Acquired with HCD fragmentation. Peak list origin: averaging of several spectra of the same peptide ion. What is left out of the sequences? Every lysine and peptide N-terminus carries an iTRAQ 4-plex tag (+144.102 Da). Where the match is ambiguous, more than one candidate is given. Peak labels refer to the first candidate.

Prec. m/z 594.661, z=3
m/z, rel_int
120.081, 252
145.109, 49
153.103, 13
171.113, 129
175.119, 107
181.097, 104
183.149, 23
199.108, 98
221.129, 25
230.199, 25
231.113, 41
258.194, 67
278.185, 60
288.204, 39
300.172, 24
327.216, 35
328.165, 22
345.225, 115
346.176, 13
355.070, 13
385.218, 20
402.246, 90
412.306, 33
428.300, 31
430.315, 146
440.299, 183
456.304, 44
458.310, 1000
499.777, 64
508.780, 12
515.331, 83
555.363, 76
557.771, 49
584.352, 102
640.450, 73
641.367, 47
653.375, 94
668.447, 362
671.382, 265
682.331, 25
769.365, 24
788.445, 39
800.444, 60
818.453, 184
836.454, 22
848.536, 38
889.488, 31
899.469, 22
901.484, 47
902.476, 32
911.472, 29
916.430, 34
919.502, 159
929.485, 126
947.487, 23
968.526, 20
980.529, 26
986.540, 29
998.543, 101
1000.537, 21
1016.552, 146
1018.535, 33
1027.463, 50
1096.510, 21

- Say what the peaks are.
  175.119 is y1 | 288.204 is y2 | 402.246 is y3 | 515.331 is y4 | 682.331 is y5 | 769.365 is y6 | 916.430 is y7 | 557.771 is y9(2+) | 258.194 is b1 | 345.225 is b2 | 458.310 is b3 | 555.363 is b4 | 668.447 is b5 | 385.218 is y3-17 | 584.352 is y5-98 | 671.382 is y6-98 | 818.453 is y7-98 | 919.502 is y8-98 | 1016.552 is y9-98 | 508.780 is y9-98(2+) | 327.216 is b2-18 | 440.299 is b3-18 | 848.536 is b7-18 | 230.199 is a1 | 430.315 is a3 | 640.450 is a5 | 171.113 is int PT-28 | 181.097 is int PT-18 | 199.108 is int PT | 328.165 is int PTF-18 | 346.176 is int PTF | 120.081 is immonium F | 145.109 is whole tag

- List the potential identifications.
  ISLPLPTFSS[Phospho]LNLR
Confidence: good

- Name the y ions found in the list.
  y1, y2, y3, y4, y5, y6, y7 and y9.

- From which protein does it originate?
  Vimentin (Vim, P20152), residues 411 to 424.